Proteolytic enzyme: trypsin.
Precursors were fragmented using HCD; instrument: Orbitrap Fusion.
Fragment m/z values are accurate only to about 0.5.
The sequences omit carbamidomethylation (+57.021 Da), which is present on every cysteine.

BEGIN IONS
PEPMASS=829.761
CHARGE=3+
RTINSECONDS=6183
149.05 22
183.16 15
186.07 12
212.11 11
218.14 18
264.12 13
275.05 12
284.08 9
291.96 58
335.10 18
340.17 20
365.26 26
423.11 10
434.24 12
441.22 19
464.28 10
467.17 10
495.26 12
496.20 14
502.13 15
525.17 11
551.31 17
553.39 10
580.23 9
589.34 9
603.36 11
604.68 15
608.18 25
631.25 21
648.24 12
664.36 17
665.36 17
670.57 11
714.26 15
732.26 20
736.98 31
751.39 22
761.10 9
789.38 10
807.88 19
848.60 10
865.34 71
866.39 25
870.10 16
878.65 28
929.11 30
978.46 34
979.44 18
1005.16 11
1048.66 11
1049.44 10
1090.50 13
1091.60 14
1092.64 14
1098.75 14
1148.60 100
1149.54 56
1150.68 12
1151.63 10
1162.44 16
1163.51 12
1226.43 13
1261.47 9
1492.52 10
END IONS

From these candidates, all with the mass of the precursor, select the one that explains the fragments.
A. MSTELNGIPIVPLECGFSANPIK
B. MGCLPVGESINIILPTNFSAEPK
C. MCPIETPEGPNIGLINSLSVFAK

The answer is MCPIETPEGPNIGLINSLSVFAK, option C. How many b and y ions does each candidate match? 0 for A, 3 for B and 21 for C.

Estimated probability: 99%
Marked peaks:
218.14	y2
365.26	y3
183.16	y3(2+)
464.28	y4
551.31	y5
664.36	y6
751.39	y7
865.34	y8
978.46	y9
1091.60	y10
1148.60	y11
736.98	y14(2+)
878.65	y17(2+)
929.11	y18(2+)
1098.75	y21(2+)
291.96	b2
502.13	b4
631.25	b5
732.26	b6
1226.43	b11
670.57	b12(2+)
714.26	b6-H2O
604.68	b11-H2O(2+)
264.12	a2
866.39	y8+i
979.44	y9+i
1149.54	y11+i